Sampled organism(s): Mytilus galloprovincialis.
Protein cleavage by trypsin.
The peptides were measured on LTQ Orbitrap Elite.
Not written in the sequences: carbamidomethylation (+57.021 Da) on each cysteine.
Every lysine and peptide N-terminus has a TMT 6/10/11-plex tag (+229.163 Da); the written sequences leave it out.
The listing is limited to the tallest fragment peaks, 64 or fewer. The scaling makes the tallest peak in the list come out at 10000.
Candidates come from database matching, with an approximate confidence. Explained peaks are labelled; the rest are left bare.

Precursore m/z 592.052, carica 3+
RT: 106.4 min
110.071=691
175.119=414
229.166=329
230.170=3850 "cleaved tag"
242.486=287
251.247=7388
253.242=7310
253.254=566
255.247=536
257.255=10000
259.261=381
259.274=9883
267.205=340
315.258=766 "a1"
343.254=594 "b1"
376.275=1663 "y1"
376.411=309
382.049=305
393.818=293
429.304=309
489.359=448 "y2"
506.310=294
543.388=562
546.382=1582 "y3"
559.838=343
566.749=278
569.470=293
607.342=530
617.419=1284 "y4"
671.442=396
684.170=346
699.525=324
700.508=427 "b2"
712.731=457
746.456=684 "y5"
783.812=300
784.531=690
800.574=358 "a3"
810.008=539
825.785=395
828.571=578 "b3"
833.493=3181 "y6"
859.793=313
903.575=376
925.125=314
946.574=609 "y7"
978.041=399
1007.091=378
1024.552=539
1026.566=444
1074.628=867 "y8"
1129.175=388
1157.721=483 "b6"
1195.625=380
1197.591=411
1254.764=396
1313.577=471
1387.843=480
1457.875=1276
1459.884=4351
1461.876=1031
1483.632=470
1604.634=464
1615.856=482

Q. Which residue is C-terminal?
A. Lysine (K).

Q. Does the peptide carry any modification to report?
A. No, there is none to report.

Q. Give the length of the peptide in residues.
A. Length: 10 residues.

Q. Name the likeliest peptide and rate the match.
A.
1. LKQISEAGLK, 0.99

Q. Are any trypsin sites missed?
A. No cut occurred after K2, so the count is 1.

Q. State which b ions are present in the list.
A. b1, b2, b3 and b6.

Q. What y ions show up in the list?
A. y1, y2, y3, y4, y5, y6, y7 and y8.